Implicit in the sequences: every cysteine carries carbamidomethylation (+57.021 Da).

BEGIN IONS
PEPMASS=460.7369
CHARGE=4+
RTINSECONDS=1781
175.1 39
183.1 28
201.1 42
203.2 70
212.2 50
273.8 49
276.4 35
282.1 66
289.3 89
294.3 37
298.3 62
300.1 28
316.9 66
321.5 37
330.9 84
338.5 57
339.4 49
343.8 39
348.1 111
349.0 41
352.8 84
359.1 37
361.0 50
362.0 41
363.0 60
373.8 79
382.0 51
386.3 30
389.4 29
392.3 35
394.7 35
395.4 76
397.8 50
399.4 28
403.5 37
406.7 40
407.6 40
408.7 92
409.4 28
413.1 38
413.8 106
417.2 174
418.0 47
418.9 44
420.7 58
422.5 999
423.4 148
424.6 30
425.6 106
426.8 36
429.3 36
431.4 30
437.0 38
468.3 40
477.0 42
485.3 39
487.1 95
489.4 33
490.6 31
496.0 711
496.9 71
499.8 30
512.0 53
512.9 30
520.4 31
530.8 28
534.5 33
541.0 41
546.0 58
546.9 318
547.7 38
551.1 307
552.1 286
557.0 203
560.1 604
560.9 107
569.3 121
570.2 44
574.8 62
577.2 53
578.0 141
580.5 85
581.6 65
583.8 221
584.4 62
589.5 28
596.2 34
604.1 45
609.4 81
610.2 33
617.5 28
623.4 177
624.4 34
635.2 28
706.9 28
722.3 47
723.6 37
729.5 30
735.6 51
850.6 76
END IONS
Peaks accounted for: y2 +NR = 289.3 | y7(2+) = 422.5 | y8(2+) +F = 496.0 | y9(2+) +Q = 560.1 | y10(2+) +V = 609.4 | y13(3+) +KYE = 546.9 | y14(3+) +T = 580.5 | b2 +TT = 203.2 | b5 +KYE = 623.4 | b6 +V = 722.3 | b7 +Q = 850.6 | b7(2+) = 425.6 | b10(2+) +FPA = 583.8 | b5 isotope = 624.4
Hits:
1. TTKYEVQFPAEKENR (prob. 99%)
Modified residues: none | Calculated monoisotopic mass: 1838.9163 Da | Precursor error: +1.2 ppm | Share of listed intensity explained: 41% | Bonds covered: 8 of 14 | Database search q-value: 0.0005 | Observed mass: 1838.918 Da | Order taken from the database: K3-E5, P9-A10, E11-E13, N14-R15

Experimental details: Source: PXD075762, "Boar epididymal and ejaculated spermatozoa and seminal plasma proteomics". The material is from Sus scrofa domesticus. The sample: strain: Pietrain; material: ejaculated spermatozoa; health: mature fertile; fraction: gel band 17; extract: SDS extraction, SDS-PAGE in-gel tryptic digest. enzyme=trypsin. Measured on LTQ Orbitrap Velos (CID). Fragment tolerance: 0.5 m/z.